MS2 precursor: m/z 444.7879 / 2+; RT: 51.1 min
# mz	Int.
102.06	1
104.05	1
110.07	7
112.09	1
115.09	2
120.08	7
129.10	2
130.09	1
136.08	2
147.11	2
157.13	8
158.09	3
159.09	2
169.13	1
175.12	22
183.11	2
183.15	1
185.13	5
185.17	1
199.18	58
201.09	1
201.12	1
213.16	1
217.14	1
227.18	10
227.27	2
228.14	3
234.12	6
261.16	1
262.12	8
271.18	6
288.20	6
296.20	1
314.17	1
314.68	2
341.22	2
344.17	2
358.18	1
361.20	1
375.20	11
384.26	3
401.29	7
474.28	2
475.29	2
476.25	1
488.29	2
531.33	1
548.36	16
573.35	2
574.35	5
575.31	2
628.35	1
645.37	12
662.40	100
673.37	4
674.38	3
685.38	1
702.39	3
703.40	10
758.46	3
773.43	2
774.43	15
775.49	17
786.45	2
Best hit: LINFLLR
Confidence: 0.99
Modifications: none; Elemental formula: C43H73N11O9; Bonds covered: 5 of 6; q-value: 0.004
What each peak is:
* 112.09 = imm R-NH3
* 120.08 = imm F
* 158.09 = y1-NH3
* 175.12 = y1
* 199.18 = a2
* 227.18 = b2
* 228.14 = internal IN
* 234.12 = internal NF-CO
* 261.16 = internal FL
* 262.12 = internal NF
* 271.18 = y2-NH3
* 288.20 = y2
* 341.22 = b3
* 375.20 = internal INF
* 384.26 = y3-NH3
* 401.29 = y3
* 488.29 = b4
* 531.33 = y4-NH3
* 548.36 = y4
* 645.37 = y5-NH3
* 662.40 = y5
* 758.46 = y6-NH3

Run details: The protease here was trypsin. Method used for fragmentation: HCD.